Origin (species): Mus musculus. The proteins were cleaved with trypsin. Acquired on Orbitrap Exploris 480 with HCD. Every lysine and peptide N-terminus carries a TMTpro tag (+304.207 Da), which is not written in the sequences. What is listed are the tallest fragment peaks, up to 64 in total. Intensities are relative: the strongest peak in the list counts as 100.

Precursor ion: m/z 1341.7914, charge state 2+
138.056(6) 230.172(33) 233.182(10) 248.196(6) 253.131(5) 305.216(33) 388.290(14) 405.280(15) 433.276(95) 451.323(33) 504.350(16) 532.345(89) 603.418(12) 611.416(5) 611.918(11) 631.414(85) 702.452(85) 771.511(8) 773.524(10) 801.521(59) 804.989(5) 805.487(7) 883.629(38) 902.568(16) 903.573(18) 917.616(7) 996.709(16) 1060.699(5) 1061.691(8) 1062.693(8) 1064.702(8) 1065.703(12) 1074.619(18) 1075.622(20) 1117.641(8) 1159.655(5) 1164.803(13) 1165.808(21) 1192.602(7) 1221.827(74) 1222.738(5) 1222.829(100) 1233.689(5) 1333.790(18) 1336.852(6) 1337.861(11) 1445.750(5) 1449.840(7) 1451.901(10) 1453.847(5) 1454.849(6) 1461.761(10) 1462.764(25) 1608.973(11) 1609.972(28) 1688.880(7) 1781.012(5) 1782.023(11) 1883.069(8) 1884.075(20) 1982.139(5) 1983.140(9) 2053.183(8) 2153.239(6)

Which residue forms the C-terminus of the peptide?
The residue is lysine (K).

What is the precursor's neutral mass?
It comes to 2681.568 Da, via (m/z − 1.00728) × 2.

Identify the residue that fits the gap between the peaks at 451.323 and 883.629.
Difference 432.306, in line with lysine (K) with a TMTpro tag (residue mass 432.302).

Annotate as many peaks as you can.
451.32 y1 | 883.63 y2 | 996.71 y3 | 1164.80 y5 | 1221.83 y6 | 1336.85 y7 | 1608.97 y10 | 804.99 y10++ | 1781.01 y12 | 433.28 b1 | 532.35 b2 | 631.41 b3 | 702.45 b4 | 801.52 b5 | 902.57 b6 | 1074.62 b8 | 1461.76 b12 | 405.28 a1 | 504.35 a2 | 603.42 a3 | 773.52 a5 | 305.22 whole tag | 805.49 y10++ isotope | 903.57 b6 isotope | 1075.62 b8 isotope | 1222.83 y6 isotope

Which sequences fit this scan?
#1 QVVAVTGDGTNDGPALKK | 0.99

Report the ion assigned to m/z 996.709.
At m/z 996.709 the ion is y3, which denotes the last 3 residues (LKK), charge 1+.

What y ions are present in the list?
y1, y2, y3, y5, y6, y7, y10 and y12.

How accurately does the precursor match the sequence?
With a calculated m/z of 1341.7840, the error comes to +5.5 ppm.